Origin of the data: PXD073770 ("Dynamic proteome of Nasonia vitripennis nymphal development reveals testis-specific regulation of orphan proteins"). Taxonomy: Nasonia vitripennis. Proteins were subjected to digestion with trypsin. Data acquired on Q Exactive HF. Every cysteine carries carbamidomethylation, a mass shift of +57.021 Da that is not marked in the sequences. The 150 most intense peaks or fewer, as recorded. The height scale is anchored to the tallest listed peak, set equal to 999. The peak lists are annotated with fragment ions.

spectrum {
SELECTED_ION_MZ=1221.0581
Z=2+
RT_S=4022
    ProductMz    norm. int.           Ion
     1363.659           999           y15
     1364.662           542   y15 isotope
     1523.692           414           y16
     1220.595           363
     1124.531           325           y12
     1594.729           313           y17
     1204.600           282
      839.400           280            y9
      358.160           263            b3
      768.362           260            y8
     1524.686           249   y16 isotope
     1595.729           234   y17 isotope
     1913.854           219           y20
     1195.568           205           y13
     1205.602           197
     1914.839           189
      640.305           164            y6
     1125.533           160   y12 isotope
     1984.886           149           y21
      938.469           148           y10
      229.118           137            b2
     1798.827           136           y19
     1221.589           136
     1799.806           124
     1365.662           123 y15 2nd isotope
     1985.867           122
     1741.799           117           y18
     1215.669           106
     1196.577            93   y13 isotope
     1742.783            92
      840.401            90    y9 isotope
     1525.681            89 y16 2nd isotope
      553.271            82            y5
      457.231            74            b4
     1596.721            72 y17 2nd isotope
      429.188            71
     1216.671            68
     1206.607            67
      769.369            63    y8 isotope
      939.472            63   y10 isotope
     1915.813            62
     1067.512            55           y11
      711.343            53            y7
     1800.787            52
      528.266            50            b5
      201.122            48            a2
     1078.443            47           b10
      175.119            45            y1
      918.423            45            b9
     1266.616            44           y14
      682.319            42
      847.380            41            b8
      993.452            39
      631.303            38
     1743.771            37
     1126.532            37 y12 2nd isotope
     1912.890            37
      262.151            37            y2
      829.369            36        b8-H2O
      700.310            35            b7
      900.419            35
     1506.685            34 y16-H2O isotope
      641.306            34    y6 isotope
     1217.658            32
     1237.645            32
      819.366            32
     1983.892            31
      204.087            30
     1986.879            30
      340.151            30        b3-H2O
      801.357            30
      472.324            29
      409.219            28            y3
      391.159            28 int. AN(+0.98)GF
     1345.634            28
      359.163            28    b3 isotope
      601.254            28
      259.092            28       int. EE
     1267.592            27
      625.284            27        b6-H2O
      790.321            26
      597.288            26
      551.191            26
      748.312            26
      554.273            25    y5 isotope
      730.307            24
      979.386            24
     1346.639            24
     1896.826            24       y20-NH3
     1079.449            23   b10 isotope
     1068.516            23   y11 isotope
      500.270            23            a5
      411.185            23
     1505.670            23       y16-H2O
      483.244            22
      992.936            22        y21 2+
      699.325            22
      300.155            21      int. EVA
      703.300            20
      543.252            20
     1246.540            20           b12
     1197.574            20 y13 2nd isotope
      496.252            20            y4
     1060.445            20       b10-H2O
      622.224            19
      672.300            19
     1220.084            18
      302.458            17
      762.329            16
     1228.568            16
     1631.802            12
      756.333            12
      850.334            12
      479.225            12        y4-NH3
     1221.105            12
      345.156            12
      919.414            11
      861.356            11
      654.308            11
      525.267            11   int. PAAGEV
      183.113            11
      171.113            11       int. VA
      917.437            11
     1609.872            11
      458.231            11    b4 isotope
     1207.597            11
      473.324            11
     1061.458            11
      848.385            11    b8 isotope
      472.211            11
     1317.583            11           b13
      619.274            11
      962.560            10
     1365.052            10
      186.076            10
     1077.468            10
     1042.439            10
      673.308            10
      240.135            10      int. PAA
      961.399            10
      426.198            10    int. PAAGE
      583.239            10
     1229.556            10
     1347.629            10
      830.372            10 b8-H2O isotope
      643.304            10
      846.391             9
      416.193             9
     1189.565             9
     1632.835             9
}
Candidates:
1) VEEVAN(+0.98)GFACPAAGEVAGASGSFSR (prob. 98%)
Mods: deamidation on N6
Calculated mass: 2440.0965 Da
Matched intensity: 69%
Bond coverage: 23 of 24
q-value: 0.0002
Neutral mass: 2440.102 Da